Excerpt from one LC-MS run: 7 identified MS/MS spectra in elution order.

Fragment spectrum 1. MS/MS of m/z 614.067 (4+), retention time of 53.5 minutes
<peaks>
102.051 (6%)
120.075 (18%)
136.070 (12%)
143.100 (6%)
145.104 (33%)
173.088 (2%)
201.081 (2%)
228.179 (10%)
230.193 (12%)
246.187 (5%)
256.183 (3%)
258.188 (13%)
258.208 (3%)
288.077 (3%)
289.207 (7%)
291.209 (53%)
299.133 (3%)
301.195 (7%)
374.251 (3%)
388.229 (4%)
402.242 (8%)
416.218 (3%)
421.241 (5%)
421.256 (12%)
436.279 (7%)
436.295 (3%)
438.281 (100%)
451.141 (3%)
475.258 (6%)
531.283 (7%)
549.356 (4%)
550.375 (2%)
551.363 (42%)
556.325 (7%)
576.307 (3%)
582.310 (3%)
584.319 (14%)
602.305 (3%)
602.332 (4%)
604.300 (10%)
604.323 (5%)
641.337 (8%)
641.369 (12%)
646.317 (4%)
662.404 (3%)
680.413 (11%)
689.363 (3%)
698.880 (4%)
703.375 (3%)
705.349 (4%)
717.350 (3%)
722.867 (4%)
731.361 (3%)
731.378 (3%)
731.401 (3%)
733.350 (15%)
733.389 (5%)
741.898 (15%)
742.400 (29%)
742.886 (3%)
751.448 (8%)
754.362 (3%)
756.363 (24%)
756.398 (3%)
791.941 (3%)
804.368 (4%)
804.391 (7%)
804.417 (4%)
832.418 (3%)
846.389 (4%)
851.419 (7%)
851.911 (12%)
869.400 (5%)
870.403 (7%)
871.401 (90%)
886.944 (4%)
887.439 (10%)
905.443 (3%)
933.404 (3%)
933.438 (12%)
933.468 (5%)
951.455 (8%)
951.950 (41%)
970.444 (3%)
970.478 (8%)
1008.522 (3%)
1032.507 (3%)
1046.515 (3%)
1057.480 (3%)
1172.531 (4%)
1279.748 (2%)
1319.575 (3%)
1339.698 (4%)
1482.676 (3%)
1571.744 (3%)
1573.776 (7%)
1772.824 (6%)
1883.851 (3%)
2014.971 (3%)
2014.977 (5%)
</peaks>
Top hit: (+144.10)-IYYGDDVSDK(+144.10)EEAELFK(+144.10) (confidence 0.99)
Modifications: an iTRAQ 4-plex tag on the N-terminus, an iTRAQ 4-plex tag on K10 and an iTRAQ 4-plex tag on K17
Bond coverage: 14 of 16
Ion assignments: 438.28 -> y2, 551.36 -> y3, 680.41 -> y4, 751.45 -> y5, 641.37 -> y8^2+, 698.88 -> y9^2+, 742.40 -> y10^2+, 791.94 -> y11^2+, 421.26 -> b2, 584.32 -> b3, 641.34 -> b4, 756.36 -> b5, 871.40 -> b6, 970.48 -> b7, 1057.48 -> b8, 1172.53 -> b9, 722.87 -> b10^2+, 1573.78 -> b11, 851.91 -> b12^2+, 887.44 -> b13^2+, 951.95 -> b14^2+, 662.40 -> y4-H2O, 733.39 -> y10-H2O^2+, 2014.98 -> y15-H2O, 556.33 -> a3, 388.23 -> internal-DK(+144.10), 602.33 -> internal-K(+144.10)EEA, 646.32 -> internal-DK(+144.10)EE

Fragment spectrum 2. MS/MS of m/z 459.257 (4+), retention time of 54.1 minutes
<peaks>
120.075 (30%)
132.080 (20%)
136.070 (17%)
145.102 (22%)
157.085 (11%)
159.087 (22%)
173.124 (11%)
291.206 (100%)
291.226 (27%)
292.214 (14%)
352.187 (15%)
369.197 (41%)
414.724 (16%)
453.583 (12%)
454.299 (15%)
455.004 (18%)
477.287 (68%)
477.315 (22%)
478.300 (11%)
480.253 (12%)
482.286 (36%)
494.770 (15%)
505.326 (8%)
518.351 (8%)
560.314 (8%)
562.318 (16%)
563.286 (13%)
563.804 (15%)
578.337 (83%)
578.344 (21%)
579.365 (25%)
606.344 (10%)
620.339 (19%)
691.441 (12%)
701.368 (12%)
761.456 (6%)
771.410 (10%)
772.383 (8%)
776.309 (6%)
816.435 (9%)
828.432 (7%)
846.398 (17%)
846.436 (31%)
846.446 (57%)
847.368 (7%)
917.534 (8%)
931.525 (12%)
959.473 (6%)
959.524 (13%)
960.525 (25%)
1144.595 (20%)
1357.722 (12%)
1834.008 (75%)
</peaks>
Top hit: (+144.10)-SHLYGSGLPSLTWK(+144.10) (confidence 0.90)
Modifications: an iTRAQ 4-plex tag on the N-terminus and an iTRAQ 4-plex tag on K14
Bond coverage: 6 of 13
Ion assignments: 477.29 -> y2, 578.34 -> y3, 369.20 -> b2, 482.29 -> b3, 846.44 -> b7, 959.52 -> b8, 480.25 -> b8^2+, 1357.72 -> b12, 563.29 -> b10-H2O^2+, 455.00 -> p-NH3^4+, 1834.01 -> p

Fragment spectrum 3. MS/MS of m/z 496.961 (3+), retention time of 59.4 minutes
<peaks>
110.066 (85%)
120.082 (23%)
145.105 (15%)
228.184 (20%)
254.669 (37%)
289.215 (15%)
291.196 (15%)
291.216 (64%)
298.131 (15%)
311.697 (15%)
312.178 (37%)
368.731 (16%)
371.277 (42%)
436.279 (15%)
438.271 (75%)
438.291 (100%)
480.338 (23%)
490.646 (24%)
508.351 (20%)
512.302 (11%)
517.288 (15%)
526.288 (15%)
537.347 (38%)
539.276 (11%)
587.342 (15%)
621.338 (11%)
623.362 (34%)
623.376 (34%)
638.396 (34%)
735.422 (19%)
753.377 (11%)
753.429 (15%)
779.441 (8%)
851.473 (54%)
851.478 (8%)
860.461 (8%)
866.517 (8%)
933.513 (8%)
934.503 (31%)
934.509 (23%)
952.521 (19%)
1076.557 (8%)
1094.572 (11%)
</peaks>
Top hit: (+144.10)-ILHDLDTVFK(+144.10) (confidence 0.99)
Modifications: an iTRAQ 4-plex tag on the N-terminus and an iTRAQ 4-plex tag on K10
Bond coverage: 8 of 9
Ion assignments: 291.22 -> y1, 438.29 -> y2, 537.35 -> y3, 638.40 -> y4, 753.43 -> y5, 866.52 -> y6, 371.28 -> b2, 254.67 -> b3^2+, 623.36 -> b4, 368.73 -> b5^2+, 851.47 -> b6, 952.52 -> b7, 735.42 -> y5-H2O, 934.51 -> b7-H2O, 517.29 -> b8-H2O^2+, 480.34 -> a3, 120.08 -> F immonium

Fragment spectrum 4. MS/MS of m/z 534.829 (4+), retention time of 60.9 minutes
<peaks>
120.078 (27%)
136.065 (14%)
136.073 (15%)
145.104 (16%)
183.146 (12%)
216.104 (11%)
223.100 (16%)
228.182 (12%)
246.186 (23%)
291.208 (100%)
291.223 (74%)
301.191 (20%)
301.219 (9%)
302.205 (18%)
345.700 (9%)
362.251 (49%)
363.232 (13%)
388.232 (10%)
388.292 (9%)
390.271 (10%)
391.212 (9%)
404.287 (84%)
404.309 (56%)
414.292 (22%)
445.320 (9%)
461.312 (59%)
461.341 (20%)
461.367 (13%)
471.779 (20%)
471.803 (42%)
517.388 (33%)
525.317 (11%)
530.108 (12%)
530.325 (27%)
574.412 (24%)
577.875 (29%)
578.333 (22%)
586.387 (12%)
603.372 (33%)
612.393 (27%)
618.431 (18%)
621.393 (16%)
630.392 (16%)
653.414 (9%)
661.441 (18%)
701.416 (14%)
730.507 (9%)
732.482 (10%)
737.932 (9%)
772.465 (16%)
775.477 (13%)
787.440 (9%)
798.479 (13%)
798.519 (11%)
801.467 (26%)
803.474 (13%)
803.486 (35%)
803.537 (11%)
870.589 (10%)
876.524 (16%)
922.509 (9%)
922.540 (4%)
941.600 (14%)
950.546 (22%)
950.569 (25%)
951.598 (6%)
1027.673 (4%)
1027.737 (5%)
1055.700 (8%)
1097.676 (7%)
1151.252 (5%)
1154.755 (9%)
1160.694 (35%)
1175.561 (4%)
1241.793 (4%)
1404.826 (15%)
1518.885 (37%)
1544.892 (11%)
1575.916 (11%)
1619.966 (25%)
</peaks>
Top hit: (+144.10)-LSIK(+144.10)PDIVSYNTLIK(+144.10) (confidence 0.99)
Modifications: an iTRAQ 4-plex tag on the N-terminus, an iTRAQ 4-plex tag on K4 and an iTRAQ 4-plex tag on K15
Bond coverage: 9 of 14
Ion assignments: 404.31 -> y2, 517.39 -> y3, 618.43 -> y4, 732.48 -> y5, 730.51 -> b4, 414.29 -> b5^2+, 471.80 -> b6^2+, 1154.76 -> b8, 577.88 -> b8^2+, 1241.79 -> b9, 621.39 -> b9^2+, 1404.83 -> b10, 1518.89 -> b11, 1619.97 -> b12, 612.39 -> b9-H2O^2+, 801.47 -> b12-H2O^2+, 530.33 -> p-H2O^4+, 136.07 -> Y immonium
Probably co-isolated: (+144.10)-K(+144.10)ADSLFPIVSGASIVAK(+144.10), charge 4, m/z 534.58; its peaks: 362.25 -> y2, 603.37 -> b3, 661.44 -> y5, 803.49 -> b5, 1160.69 -> b8

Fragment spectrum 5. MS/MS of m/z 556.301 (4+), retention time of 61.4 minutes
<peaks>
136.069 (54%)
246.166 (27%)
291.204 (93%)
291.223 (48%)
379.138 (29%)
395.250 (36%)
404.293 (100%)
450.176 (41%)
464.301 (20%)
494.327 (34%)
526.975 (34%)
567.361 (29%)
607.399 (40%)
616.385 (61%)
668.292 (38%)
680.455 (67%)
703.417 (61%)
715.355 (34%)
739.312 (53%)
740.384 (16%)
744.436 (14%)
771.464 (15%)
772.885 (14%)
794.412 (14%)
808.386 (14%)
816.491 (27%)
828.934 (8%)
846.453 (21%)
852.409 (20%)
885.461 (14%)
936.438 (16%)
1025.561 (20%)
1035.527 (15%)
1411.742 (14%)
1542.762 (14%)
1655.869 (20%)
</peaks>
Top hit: (+144.10)-HLVIYDDGDQEILYLK(+144.10) (confidence 0.90)
Modifications: an iTRAQ 4-plex tag on the N-terminus and an iTRAQ 4-plex tag on K16
Bond coverage: 6 of 15
Ion assignments: 404.29 -> y2, 567.36 -> y3, 680.46 -> y4, 808.39 -> y12^2+, 395.25 -> b2, 494.33 -> b3, 607.40 -> b4, 1542.76 -> b12, 1655.87 -> b13

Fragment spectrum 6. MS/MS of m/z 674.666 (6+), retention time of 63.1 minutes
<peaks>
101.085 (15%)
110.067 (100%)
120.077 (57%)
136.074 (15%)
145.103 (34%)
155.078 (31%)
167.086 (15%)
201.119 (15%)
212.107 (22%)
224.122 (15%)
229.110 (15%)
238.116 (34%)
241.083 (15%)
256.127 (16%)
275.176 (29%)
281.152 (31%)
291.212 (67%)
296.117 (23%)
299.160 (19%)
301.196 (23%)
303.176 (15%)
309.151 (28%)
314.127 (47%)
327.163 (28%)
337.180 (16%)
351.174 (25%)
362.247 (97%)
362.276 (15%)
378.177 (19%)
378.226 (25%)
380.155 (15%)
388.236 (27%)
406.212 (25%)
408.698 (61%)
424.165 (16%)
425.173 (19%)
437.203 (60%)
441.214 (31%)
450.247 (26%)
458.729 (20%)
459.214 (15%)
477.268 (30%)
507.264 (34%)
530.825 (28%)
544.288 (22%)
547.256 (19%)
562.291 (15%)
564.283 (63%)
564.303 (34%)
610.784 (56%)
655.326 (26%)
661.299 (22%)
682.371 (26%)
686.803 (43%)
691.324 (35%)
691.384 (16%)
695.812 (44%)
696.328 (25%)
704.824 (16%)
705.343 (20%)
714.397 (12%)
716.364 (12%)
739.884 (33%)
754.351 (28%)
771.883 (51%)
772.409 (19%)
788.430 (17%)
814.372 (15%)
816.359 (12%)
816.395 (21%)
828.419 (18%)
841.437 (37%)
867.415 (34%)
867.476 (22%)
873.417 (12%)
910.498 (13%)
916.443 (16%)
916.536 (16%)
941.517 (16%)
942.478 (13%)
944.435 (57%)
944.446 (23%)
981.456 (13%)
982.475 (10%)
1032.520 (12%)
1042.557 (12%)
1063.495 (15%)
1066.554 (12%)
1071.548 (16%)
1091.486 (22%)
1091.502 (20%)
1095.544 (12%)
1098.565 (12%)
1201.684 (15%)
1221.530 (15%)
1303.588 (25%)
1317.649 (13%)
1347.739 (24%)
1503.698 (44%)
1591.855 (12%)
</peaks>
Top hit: (+144.10)-GTFGGHDGAFETSLPGTANPTDLLDSTDK(+144.10)DM(+15.99)LDAK(+144.10) (confidence 0.99)
Modifications: an iTRAQ 4-plex tag on the N-terminus, an iTRAQ 4-plex tag on K29, oxidation on M31 and an iTRAQ 4-plex tag on K35
Bond coverage: 20 of 34
Ion assignments: 291.21 -> y1, 362.25 -> y2, 771.88 -> y11^2+, 828.42 -> y12^2+, 942.48 -> y14^2+, 1098.57 -> y17^2+, 841.44 -> y21^3+, 303.18 -> b2, 450.25 -> b3, 507.26 -> b4, 564.28 -> b5, 351.17 -> b6^2+, 816.36 -> b7, 408.70 -> b7^2+, 437.20 -> b8^2+, 944.44 -> b9, 1091.50 -> b10, 610.78 -> b11^2+, 661.30 -> b12^2+, 704.82 -> b13^2+, 981.46 -> b19^2+, 788.43 -> y6-CH4SO, 739.88 -> y11-CH4SO^2+, 1032.52 -> y16-H2O^2+, 1066.55 -> y17-CH4SO^2+, 1303.59 -> b12-H2O, 695.81 -> b13-H2O^2+, 1503.70 -> b14-H2O, 916.44 -> a9, 256.13 -> internal-PGT, 327.16 -> internal-PGTA, 655.33 -> internal-PTDLLD

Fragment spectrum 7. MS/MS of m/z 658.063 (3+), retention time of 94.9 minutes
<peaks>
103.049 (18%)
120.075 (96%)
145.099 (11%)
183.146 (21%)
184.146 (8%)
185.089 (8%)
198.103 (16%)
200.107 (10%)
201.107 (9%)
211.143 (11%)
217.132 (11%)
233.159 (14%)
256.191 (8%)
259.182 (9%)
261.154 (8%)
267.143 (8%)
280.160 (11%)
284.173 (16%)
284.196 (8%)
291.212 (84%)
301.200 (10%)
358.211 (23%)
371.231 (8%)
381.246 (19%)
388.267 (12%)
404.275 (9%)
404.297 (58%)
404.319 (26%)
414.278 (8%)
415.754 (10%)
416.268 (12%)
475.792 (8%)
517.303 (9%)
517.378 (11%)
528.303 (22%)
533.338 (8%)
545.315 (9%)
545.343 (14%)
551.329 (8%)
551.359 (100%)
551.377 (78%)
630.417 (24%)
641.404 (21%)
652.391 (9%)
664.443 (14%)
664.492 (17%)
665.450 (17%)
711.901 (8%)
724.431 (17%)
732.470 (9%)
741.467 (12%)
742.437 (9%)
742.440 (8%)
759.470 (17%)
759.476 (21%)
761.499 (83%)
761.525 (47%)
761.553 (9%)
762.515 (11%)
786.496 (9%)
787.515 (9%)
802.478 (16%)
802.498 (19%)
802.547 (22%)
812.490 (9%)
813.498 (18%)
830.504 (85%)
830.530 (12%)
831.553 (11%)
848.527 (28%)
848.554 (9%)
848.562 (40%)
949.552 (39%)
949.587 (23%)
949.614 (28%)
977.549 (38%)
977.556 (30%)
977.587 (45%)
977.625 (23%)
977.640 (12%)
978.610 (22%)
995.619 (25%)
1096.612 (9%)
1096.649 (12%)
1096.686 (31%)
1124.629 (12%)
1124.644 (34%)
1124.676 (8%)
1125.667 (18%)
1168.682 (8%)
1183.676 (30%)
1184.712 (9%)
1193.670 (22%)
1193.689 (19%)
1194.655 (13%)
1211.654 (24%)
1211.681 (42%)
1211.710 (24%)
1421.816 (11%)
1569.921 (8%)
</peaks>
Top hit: (+144.10)-RPFLTAFFSPIFLK(+144.10) (confidence 0.99)
Modifications: an iTRAQ 4-plex tag on the N-terminus and an iTRAQ 4-plex tag on K14
Bond coverage: 9 of 13
Ion assignments: 291.21 -> y1, 404.30 -> y2, 551.36 -> y3, 664.44 -> y4, 761.50 -> y5, 848.53 -> y6, 995.62 -> y7, 759.47 -> b5, 830.50 -> b6, 415.75 -> b6^2+, 977.56 -> b7, 1124.64 -> b8, 1211.68 -> b9, 1421.82 -> b11, 830.53 -> y6-H2O, 977.59 -> y7-H2O, 1124.68 -> y8-H2O, 1125.67 -> y8-NH3, 528.30 -> b3-NH3, 741.47 -> b5-H2O, 742.44 -> b5-NH3, 371.23 -> b5-H2O^2+, 812.49 -> b6-H2O, 1193.67 -> b9-H2O, 1194.66 -> b9-NH3, 1183.68 -> a9, 652.39 -> p-NH3^3+, 358.21 -> internal-PFL

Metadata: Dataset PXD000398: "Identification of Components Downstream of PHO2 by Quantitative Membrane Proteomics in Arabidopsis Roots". The origin of the sample is Arabidopsis thaliana. The study searched for proteins downstream of the ubiquitin-conjugating enzyme PHO2 in Arabidopsis roots. It used iTRAQ-labelled quantitative membrane proteomics, comparing wild type and the pho2 mutant under two phosphate growth conditions, with SCX-fractionated replicate sets. The sample: material: root; fraction: SCX fraction 48. The peptides result from digestion with trypsin. Instrument = TripleTOF 5600.